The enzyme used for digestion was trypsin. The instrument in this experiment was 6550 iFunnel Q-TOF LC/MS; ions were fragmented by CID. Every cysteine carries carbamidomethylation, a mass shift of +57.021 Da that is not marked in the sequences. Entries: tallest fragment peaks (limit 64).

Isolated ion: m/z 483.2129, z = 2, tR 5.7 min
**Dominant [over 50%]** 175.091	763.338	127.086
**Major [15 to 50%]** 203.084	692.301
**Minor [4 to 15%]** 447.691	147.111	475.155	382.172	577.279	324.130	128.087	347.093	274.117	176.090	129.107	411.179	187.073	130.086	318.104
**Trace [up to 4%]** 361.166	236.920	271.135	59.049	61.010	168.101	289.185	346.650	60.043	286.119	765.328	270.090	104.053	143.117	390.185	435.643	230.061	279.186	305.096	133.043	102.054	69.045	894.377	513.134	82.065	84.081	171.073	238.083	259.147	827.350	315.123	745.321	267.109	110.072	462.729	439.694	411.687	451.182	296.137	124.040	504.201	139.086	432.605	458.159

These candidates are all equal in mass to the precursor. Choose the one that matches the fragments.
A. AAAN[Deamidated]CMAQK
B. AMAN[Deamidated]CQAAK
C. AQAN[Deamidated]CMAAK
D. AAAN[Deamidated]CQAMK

Option B, AMAN[Deamidated]CQAAK. For the b and y ions, the match counts are 3 for A, 11 for B, 5 for C and 3 for D.

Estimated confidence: 0.99
Fragment matches: 84.08 [imm(K-NH3)], 104.05 [imm(M)], 130.09 [y1-NH3], 133.04 [imm(C(cam))], 147.11 [y1], 175.09 [a2], 203.08 [b2], 274.12 [b3], 289.19 [y3], 346.65 [y6++], 382.17 [y7++], 447.69 [y8++], 475.16 [internal AN[Deamidated]CQ], 577.28 [y5], 692.30 [y6], 763.34 [y7], 894.38 [y8]